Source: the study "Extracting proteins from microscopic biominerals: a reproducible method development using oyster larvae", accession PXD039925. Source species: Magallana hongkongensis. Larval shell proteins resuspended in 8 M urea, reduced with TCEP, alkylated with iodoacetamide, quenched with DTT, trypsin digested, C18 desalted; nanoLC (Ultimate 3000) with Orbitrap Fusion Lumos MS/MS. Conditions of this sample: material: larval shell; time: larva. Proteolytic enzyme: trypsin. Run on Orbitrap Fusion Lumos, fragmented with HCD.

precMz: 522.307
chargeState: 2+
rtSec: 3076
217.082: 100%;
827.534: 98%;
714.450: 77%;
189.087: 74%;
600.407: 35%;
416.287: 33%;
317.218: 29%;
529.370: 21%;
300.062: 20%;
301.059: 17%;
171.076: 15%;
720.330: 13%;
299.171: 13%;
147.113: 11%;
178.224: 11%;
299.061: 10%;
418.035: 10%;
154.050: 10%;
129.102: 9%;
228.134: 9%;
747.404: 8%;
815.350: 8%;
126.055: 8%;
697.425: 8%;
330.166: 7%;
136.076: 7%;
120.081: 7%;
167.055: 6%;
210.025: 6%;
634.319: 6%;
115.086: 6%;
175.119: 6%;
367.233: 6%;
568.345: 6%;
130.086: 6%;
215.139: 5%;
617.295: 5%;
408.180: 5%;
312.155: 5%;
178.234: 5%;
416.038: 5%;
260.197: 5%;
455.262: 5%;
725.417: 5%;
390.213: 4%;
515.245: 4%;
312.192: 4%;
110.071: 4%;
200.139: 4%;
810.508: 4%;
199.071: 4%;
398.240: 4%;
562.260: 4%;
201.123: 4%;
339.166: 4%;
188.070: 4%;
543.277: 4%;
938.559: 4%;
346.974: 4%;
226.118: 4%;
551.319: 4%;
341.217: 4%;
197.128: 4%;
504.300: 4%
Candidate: SELNAIVGIK
Posterior probability: 99%
Calculated monoisotopic mass: 1042.6023 Da
Matched intensity: 68%
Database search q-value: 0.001
Source protein: Uncharacterized protein (A0A8W8KSL7)
Matched peaks: 129.102 -> y1-H2O, 130.086 -> y1-NH3, 147.113 -> y1, 189.087 -> a2, 199.071 -> b2-H2O, 200.139 -> int. LN-CO, 217.082 -> b2, 228.134 -> int. LN, 260.197 -> y2, 299.171 -> int. LNA, 312.155 -> b3-H2O, 317.218 -> y3, 330.166 -> b3, 341.217 -> int. AIVG, 398.240 -> int. NAIV, 416.287 -> y4, 515.245 -> b5, 529.370 -> y5, 600.407 -> y6, 697.425 -> y7-NH3, 714.450 -> y7, 810.508 -> y8-NH3, 827.534 -> y8, 938.559 -> y9-H2O